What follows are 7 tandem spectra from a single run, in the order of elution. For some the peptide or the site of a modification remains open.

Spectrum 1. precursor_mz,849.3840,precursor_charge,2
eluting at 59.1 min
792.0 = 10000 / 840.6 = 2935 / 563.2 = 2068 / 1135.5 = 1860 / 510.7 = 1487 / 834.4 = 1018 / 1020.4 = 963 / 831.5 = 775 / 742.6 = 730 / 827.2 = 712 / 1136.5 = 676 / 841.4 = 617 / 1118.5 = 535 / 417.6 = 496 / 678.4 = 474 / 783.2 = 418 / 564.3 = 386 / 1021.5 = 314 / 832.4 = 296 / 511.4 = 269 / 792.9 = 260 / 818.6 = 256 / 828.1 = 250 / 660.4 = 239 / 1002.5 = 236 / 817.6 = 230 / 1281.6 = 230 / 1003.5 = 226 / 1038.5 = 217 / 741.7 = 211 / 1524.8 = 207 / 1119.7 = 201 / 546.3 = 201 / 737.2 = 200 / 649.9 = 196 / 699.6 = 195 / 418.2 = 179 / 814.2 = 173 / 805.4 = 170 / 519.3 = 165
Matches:
1) N[Deamidated]GQVYDADRDTWTR (high, 85%)
PTMs: deamidation on N1; Intensity explained: 66%
Ions assigned:
* 792.0 = y13^2
* 840.6 = precursor-H2O^2
* 563.2 = b5 or y4
* 1135.5 = y9 or b10
* 510.7 = y8^2 or b9^2
* 834.4 = y6
* 1020.4 = b9 or y8
* 1281.6 = y10-NH3

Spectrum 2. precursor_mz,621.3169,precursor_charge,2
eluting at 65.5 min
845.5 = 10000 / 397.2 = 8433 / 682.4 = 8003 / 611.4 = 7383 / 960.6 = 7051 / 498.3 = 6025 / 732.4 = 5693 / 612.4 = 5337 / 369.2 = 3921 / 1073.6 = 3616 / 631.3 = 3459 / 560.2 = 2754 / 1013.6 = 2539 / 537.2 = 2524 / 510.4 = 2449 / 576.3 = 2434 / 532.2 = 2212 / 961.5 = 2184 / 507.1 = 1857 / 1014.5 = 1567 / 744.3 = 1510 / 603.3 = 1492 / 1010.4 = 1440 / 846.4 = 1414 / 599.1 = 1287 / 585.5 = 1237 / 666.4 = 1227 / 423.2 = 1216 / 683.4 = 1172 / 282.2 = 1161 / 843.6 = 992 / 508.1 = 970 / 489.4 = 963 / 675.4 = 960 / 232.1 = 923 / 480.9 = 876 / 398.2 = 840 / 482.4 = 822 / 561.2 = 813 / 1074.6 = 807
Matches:
1) [Delta:H(2)C(2)]-AAIDYAIEHGR (high, 85%)
PTMs: an acetaldehyde adduct on the N-terminus; Intensity explained: 73%
Ions assigned:
* 845.5 = y7
* 397.2 = b4
* 682.4 = y6
* 611.4 = y5
* 960.6 = y8
* 498.3 = y4
* 369.2 = y3
* 1073.6 = y9
* 631.3 = b6
* 560.2 = b5
* 537.2 = y9^2
* 532.2 = a5
* 961.5 = y8 iso1
* 744.3 = b7
* 603.3 = a6
* 1010.4 = b9
* 846.4 = y7 iso1
* 423.2 = y7^2
* 683.4 = y6 iso1
* 282.2 = b3
* 232.1 = y2
* 480.9 = y8^2
* 398.2 = b4 iso1
* 561.2 = b5 iso1
* 1074.6 = y9 iso1

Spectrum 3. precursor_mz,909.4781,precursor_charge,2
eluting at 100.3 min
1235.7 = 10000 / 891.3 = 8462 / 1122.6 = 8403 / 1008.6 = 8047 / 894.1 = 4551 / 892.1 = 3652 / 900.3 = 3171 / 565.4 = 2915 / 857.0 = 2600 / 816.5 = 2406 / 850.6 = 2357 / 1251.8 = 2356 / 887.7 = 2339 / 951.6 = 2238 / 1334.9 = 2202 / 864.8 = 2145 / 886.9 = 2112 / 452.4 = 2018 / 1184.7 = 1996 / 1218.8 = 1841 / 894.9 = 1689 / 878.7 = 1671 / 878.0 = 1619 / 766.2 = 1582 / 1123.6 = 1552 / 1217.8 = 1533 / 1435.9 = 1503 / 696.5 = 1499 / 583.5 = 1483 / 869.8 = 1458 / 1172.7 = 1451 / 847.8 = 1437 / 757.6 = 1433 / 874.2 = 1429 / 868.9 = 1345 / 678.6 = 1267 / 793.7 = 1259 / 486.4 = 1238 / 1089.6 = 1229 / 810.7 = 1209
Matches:
1) IGVLTVLNGTTDE[Carbamidomethyl]ETAK (very low, 30%)
2) IGVLTVLNGTTDEE[Carbamidomethyl]TAK (very low, 30%)
3) IGVLTVLNGTTD[Carbamidomethyl]EETAK (very low, 10%)
Localization is not certain.
Ions assigned (first sequence):
* 1235.7 = y11
* 1122.6 = y10
* 1008.6 = y9
* 900.3 = precursor-H2O^2
* 850.6 = y7
* 951.6 = y8
* 1334.9 = y12
* 1184.7 = b12
* 1123.6 = y10 iso1
* 1217.8 = y11-H2O
* 1435.9 = y13
* 696.5 = b7
* 583.5 = b6
* 678.6 = b7-H2O
* 793.7 = b8-NH3
* 810.7 = b8

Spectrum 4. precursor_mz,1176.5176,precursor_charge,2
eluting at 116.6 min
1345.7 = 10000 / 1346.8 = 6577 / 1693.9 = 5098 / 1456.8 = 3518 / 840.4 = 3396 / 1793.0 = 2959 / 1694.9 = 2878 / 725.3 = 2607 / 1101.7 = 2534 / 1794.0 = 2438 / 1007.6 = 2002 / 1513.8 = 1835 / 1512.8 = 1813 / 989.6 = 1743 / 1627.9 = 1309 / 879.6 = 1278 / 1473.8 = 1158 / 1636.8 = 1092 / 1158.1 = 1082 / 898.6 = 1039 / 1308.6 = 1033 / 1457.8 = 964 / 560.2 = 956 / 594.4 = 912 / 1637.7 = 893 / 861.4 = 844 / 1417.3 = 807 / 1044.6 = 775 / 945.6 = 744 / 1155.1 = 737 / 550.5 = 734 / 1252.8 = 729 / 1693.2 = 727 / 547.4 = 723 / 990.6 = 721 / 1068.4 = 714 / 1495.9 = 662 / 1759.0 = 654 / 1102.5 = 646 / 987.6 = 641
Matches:
1) GC[Carbamidomethyl]TGAIVGYQPFGGFN[Deamidated]MSGTDSK (very high, 99%)
PTMs: carbamidomethylation on C2 and deamidation on N16; Intensity explained: 89%
Ions assigned:
* 1345.7 = y13
* 1346.8 = y13 iso1
* 1693.9 = y16
* 1456.8 = y14-NH3
* 840.4 = y8
* 1793.0 = y17
* 1694.9 = y16 iso1
* 725.3 = y7
* 1101.7 = y11
* 1794.0 = y17 iso1
* 1007.6 = b10
* 1513.8 = b15 iso1
* 1512.8 = b15
* 989.6 = b10-H2O
* 1627.9 = b16
* 879.6 = b9
* 1473.8 = y14
* 1636.8 = y15
* 1308.6 = b13
* 1457.8 = y14-NH3 iso1
* 560.2 = b6
* 594.4 = y6
* 1637.7 = y15 iso1
* 861.4 = b9-H2O
* 1044.6 = y10
* 1068.4 = y21^2
* 1495.9 = b15-NH3
* 1759.0 = b17
* 1102.5 = y11 iso1
* 987.6 = y9

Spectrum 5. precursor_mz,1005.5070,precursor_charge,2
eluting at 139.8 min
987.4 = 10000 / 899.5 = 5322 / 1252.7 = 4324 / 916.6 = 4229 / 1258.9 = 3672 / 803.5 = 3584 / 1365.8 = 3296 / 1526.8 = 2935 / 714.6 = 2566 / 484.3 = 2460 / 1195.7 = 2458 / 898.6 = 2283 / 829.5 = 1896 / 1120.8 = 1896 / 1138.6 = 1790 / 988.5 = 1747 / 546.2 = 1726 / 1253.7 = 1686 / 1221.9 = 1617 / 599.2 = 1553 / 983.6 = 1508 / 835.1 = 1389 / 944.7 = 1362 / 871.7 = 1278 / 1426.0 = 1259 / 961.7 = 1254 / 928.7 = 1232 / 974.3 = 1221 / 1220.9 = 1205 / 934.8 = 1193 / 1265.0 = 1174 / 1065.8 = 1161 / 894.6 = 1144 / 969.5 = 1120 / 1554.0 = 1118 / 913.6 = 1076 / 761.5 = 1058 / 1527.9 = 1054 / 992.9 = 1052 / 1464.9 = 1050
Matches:
1) [Delta:H(2)C(2)]-DVTGFVLGGHGDDMVPLVR (high, 85%)
PTMs: an acetaldehyde adduct on the N-terminus; Intensity explained: 41%
Ions assigned:
* 1252.7 = y12
* 803.5 = b16-H2O^2
* 1365.8 = y13
* 1526.8 = b15
* 714.6 = y6
* 484.3 = y4
* 1195.7 = y11
* 829.5 = y7
* 1138.6 = y10
* 546.2 = b5
* 1253.7 = y12 iso1
* 983.6 = y9-H2O
* 835.1 = y16^2
* 944.7 = y8
* 1527.9 = b15 iso1
* 1464.9 = y14

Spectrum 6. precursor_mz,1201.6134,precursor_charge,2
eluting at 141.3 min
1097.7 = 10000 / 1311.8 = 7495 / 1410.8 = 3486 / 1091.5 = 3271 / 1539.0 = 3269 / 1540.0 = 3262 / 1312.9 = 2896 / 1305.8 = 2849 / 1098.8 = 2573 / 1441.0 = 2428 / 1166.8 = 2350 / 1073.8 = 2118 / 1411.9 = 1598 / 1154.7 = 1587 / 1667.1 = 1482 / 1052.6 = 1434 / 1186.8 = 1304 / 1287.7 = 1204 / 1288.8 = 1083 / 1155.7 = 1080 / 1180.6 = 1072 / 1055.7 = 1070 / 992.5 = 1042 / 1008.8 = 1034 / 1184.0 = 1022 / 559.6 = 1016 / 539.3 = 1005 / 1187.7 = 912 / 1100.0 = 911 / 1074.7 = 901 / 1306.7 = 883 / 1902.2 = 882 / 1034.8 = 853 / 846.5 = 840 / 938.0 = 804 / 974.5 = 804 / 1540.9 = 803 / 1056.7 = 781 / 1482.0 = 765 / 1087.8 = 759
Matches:
1) LDTGN[Deamidated]SFQGAVITPYYDSLLVK (moderate, 70%)
2) LDTGNSFQ[Deamidated]GAVITPYYDSLLVK (very low, 10%)
Localization is not certain.
Ions assigned (first sequence):
* 1097.7 = y9
* 1311.8 = y11
* 1410.8 = y12
* 1091.5 = b11
* 1539.0 = y14
* 1540.0 = y14 iso1
* 1312.9 = y11 iso1
* 1305.8 = b13
* 1098.8 = y9 iso1
* 1411.9 = y12 iso1
* 1667.1 = y15
* 1287.7 = b13-H2O
* 1288.8 = b13-H2O iso1
* 1180.6 = y10-H2O
* 992.5 = b10
* 1008.8 = y18^2
* 559.6 = y5
* 1306.7 = b13 iso1
* 846.5 = b8-H2O
* 974.5 = b10-H2O
* 1482.0 = y13
* 1087.8 = y20^2

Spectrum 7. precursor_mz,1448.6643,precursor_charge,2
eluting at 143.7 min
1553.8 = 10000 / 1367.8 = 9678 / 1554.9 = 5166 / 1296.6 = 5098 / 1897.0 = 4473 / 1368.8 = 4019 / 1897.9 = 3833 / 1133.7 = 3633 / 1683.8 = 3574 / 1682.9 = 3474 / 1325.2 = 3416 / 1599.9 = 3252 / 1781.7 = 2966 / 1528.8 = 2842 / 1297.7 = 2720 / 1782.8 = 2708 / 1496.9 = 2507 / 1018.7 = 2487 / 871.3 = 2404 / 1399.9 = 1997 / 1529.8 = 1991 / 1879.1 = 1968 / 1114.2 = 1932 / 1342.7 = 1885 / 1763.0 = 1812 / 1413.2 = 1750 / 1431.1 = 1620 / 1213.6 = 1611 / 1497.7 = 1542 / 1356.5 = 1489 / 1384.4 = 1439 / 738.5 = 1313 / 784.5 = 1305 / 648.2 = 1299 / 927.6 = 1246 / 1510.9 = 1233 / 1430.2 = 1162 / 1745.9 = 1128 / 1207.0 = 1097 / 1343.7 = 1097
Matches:
1) AGPATIC[Carbamidomethyl]ISQDVEGEAYDFDESFFVK picked at isotope +1 (high, 90%)
PTMs: carbamidomethylation on C7; Intensity explained: 86%
Ions assigned:
* 1553.8 = y13
* 1367.8 = y11
* 1554.9 = y13 iso1
* 1296.6 = y10
* 1897.0 = y16
* 1368.8 = y11 iso1
* 1897.9 = y16 iso1
* 1133.7 = y9
* 1683.8 = y14 iso1
* 1682.9 = y14
* 1599.9 = b16
* 1781.7 = y15
* 1528.8 = b15
* 1297.7 = y10 iso1
* 1782.8 = y15 iso1
* 1496.9 = y12
* 1018.7 = y8
* 871.3 = y7 or b9
* 1399.9 = b14
* 1529.8 = b15 iso1
* 1879.1 = y16-H2O
* 1342.7 = b13
* 1763.0 = b17
* 1213.6 = b12
* 1497.7 = y12 iso1
* 1384.4 = y24^2
* 738.5 = y6-H2O
* 784.5 = b8
* 1510.9 = b15-H2O
* 1745.9 = b17-NH3
* 1343.7 = b13 iso1

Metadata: The biological material was derived from Bacillus subtilis subsp. subtilis str. 168. Digestion: trypsin. Ions fragmented via CID. Fragment masses are of low resolution, good to about 0.5 m/z.